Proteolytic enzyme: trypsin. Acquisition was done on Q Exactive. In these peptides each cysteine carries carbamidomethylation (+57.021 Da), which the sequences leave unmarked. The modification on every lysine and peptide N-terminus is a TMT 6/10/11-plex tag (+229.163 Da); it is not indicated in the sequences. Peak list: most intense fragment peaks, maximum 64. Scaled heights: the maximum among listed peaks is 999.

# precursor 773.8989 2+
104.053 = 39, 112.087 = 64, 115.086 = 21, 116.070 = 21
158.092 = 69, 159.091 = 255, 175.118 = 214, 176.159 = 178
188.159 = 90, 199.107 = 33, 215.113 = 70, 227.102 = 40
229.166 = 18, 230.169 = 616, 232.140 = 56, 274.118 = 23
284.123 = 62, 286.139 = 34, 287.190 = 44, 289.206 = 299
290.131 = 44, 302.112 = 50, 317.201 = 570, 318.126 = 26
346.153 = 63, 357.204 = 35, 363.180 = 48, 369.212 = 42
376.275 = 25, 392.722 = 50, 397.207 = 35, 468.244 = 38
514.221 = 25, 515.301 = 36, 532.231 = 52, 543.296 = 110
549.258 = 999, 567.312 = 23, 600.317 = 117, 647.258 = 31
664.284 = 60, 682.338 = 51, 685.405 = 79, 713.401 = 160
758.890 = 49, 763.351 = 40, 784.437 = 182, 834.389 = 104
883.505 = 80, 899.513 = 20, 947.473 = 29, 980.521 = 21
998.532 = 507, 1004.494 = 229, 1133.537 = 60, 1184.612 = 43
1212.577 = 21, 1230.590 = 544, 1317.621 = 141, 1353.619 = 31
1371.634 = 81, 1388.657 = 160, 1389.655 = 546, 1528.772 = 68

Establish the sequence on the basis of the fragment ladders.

Neutral precursor mass: 1545.783 Da, from m/z 773.8989 at charge 2+.

y ladder, read from the C-terminal end, beginning with water plus a proton (19.018):
y1 175.118: +156.100 = R
y2 232.140: +57.022 = G
y3 363.180: +131.040 = M
y4 549.258: +186.078 = W
y5 664.284: +115.026 = D
y6 763.351: +99.067 = V
y7 834.389: +71.038 = A
y8 947.473: +113.084 = L/I
y9 1004.494: +57.021 = G
y10 1133.537: +129.043 = E
y11 1230.590: +97.053 = P
From the last y ion up to MH+: 316.20 = S with the terminal +229.16

Stepping through the b ions from the N-terminus, beginning from a proton (1.007):
b1 317.201: +316.194 = S with the terminal +229.16
b3 543.296: +226.095 = tentatively E + P, order unknown
b4 600.317: +57.021 = G
b5 713.401: +113.084 = L/I
b6 784.437: +71.036 = A
b7 883.505: +99.068 = V
b8 998.532: +115.027 = D
b9 1184.612: +186.080 = W
Subtract the last b ion from the whole peptide (MH+, less water): 344.17 = a gap of unknown composition

matched_peptide = SPEGIAVDWMGR; calculated_mass = 1545.781 Da. Telling L from I takes more than these masses.

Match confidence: 99%
Interpreted peaks:
175.12 y1
232.14 y2
363.18 y3
549.26 y4
664.28 y5
763.35 y6
834.39 y7
947.47 y8
1004.49 y9
1133.54 y10
1230.59 y11
317.20 b1
543.30 b3
600.32 b4
713.40 b5
784.44 b6
883.51 b7
998.53 b8
1184.61 b9
158.09 y1-17
215.11 y2-17
346.15 y3-17
532.23 y4-17
647.26 y5-17
1212.58 y11-18
980.52 b8-18
289.21 a1
515.30 a3
685.41 a5
199.11 int PE-28
227.10 int PE
274.12 int DW-28
284.12 int PEG
286.14 int AVD
290.13 int WM-28
302.11 int DW
318.13 int WM
397.21 int PEGI
468.24 int PEGIA
567.31 int PEGIAV
104.05 Imm-M
112.09 Imm-R-17
159.09 Imm-W
230.17 intact tag